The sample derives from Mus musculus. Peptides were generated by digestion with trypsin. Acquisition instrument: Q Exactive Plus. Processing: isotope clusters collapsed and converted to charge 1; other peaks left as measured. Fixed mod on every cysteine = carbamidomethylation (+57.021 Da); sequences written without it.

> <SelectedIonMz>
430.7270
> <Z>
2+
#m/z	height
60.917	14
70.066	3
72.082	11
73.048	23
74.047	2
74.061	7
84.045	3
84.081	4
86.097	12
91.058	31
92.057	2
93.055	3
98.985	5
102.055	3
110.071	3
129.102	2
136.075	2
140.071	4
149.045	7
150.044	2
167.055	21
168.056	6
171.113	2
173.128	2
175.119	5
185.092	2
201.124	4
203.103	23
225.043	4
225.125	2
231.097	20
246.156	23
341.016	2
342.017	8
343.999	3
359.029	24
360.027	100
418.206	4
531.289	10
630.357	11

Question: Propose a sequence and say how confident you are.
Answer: TEVLGDAR
ID confidence: secure, 98%

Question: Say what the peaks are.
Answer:
imm V 72.082
a1 74.061
imm E-H2O 84.045
imm L/I 86.097
imm E 102.055
y1 175.119
a2 203.103
b2 231.097
y2 246.156
y4 418.206
y5 531.289
y6 630.357

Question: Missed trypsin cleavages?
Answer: No missed cleavages.